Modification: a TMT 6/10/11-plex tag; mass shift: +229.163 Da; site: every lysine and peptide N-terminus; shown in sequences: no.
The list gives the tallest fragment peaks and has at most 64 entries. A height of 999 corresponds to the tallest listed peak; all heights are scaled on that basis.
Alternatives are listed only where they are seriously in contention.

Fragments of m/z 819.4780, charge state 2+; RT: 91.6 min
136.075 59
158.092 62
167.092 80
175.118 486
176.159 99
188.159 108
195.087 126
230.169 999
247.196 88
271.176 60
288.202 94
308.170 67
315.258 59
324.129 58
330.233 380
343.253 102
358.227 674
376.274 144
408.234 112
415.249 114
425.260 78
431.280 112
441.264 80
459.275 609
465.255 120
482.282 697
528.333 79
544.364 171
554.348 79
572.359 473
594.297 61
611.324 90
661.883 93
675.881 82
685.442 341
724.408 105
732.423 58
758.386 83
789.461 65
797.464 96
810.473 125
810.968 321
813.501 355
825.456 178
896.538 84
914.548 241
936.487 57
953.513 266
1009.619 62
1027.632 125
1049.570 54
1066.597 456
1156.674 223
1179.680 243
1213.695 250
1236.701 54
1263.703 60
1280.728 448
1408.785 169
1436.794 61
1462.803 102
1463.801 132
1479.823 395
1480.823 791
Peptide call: QTILQTLEGHLR [0.99]
Elemental formula: C69[13C]4H125N20[15N]O21
Share of listed intensity explained: 77%
Protein match: Flotillin-2 (Flo2, O61492)
Order not fixed by the main ion series: none
Assignments: 230.169 [whole tag]; 482.282 [y4+]; 358.227 [b1+]; 459.275 [b2+]; 175.118 [y1+]; 572.359 [b3+]; 1066.597 [y9+]; 1280.728 [y11+]; 330.233 [a1+]; 813.501 [b5+]; 685.442 [b4+]; 810.968 [precursor-NH3++]; 953.513 [y8+]; 1213.695 [b9+]; 1179.680 [y10+]; 914.548 [b6+]; 1156.674 [b8+]; 825.456 [y7+]; 544.364 [a3+]; 195.087 [internal-GH]; 810.473 [precursor-H2O++]; 1027.632 [b7+]; 465.255 [y4-NH3+]; 408.234 [y3-NH3+]; 431.280 [a2+]; 724.408 [y6+]; 288.202 [y2+]; 611.324 [y5+]; 896.538 [b6-H2O+]; 675.881 [b10++]; 441.264 [b2-H2O+]; 167.092 [internal-GH-CO]; 554.348 [b3-H2O+]; 425.260 [y3+]; 308.170 [internal-GHL]; 158.092 [y1-NH3+]; 1009.619 [b7-H2O+]; 594.297 [y5-NH3+]; 1263.703 [y11-NH3+]; 271.176 [y2-NH3+]; 324.129 [internal-EGH]; 732.423 [b11++]; 936.487 [y8-NH3+]; 1049.570 [y9-NH3+]

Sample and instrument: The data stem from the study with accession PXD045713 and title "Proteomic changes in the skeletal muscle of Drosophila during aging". The sample was sourced from Drosophila melanogaster. Thoraces (50 per sample) homogenised in 8 M urea, LysC/trypsin digestion, TMT 10-plex labelling, pooled, basic pH reverse-phase fractionation, acidic pH C18 nanoLC-MS/MS on Orbitrap Fusion, data-dependent HCD. Conditions of this sample: run type: fraction series; strain: w1118; material: thorax (skeletal muscle), male; mixed conditions: age 1 week and 8 weeks; fraction: 5. Proteolysis: trypsin. Note that the data were acquired on Orbitrap Fusion with HCD fragmentation.